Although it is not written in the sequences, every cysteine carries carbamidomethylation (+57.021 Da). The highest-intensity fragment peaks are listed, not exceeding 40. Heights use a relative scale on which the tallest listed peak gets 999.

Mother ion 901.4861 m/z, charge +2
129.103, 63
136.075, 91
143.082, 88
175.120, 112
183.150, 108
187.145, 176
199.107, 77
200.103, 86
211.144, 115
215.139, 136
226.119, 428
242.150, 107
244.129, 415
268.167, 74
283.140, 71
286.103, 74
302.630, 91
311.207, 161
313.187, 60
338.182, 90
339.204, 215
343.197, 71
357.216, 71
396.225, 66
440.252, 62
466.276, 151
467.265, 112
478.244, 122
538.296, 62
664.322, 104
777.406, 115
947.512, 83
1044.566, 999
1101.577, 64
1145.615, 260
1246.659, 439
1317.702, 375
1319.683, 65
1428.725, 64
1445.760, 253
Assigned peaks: 143.082 (b2), 175.120 (y1), 187.145 (internal TI-CO), 199.107 (internal TP), 200.103 (internal QA), 215.139 (internal TI), 226.119 (b3-H2O), 242.150 (internal IQ), 244.129 (b3), 268.167 (internal PGI), 313.187 (internal IQA), 339.204 (b4-H2O), 343.197 (internal TIQ), 357.216 (b4), 467.265 (b5-H2O), 478.244 (y4), 538.296 (b6-H2O), 664.322 (y5), 777.406 (y6), 947.512 (y8), 1044.566 (y9), 1145.615 (y10), 1246.659 (y11), 1317.702 (y12), 1428.725 (y13-NH3), 1445.760 (y13)
Sequences that fit:
1) AATIQATTPGILWAMTR - 99%
PTMs: none; Chemical formula: C80H132N22O23S; Calculated monoisotopic mass: 1800.9556 Da; Cleavages seen: 12 of 16; Protein: cAMP-dependent protein kinase type II regulatory subunit (EmuJ_000775600, A0A068Y6M8); Taxon: Echinococcus multilocularis; Neutral mass: 1800.958 Da

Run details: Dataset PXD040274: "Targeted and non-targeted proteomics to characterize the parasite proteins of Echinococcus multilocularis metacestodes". Sample organism: Echinococcus multilocularis. The sample: material: metacestode vesicle tissue; method: nanoLC C18, Q Exactive, data-dependent label-free. Proteins were cut into peptides with trypsin. MS/MS fragmentation: HCD.